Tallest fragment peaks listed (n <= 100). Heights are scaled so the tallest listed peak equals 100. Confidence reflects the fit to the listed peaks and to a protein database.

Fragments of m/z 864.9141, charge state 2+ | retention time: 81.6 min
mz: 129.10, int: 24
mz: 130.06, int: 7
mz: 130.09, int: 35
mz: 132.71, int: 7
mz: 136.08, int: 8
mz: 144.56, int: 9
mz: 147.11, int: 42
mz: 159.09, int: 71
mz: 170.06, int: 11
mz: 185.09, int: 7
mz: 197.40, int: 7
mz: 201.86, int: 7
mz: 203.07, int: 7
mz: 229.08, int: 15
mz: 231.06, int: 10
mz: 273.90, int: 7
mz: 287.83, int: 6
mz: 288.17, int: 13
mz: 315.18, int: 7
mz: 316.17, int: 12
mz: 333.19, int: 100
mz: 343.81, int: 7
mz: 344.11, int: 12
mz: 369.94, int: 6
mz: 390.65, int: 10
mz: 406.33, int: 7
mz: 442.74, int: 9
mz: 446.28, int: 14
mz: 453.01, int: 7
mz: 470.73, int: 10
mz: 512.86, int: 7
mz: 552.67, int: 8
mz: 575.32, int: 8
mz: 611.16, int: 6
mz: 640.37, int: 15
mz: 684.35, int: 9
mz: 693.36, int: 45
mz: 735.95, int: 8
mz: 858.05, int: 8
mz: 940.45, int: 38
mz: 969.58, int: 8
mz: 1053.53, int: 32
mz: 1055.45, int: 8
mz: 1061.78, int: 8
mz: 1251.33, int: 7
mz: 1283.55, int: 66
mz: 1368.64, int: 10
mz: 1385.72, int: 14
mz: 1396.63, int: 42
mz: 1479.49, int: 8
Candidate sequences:
* (ac)-ADDPSAADRNVEIWK [99%]
Chemical formula: C74H113N21O27; Monoisotopic mass: 1727.8115 Da; Precursor mass error: +1.3 ppm; Stretches of unproven order: A1-D2, P4-N10
Fragment matches:
y(2)	333.19
immonium W	159.09
b(12)	1283.55
y(12)(2+)	693.36
b(13)	1396.63
y(1)	147.11
y(1)-NH3	130.09
y(1)-H2O	129.10
b(2)	229.08
y(3)	446.28
y(12)	1385.72
b(3)	344.11
y(2)-NH3	316.17
DD internal	231.06
a(13)	1368.64
y(12)-H2O(2+)	684.35
y(4)	575.32
b(10)	1055.45
y(2)-H2O	315.18
PS internal	185.09
DD-CO internal	203.07

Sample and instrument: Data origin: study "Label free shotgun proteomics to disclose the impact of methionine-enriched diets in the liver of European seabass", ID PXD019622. Sample source (organism): Dicentrarchus labrax. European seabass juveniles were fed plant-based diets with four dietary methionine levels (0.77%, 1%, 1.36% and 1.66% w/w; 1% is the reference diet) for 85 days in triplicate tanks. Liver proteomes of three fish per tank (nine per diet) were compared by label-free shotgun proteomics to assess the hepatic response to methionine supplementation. Recorded for this sample: material: liver; time: 85 days of feeding. Protease: trypsin. Measurements were performed with Q Exactive as the instrument.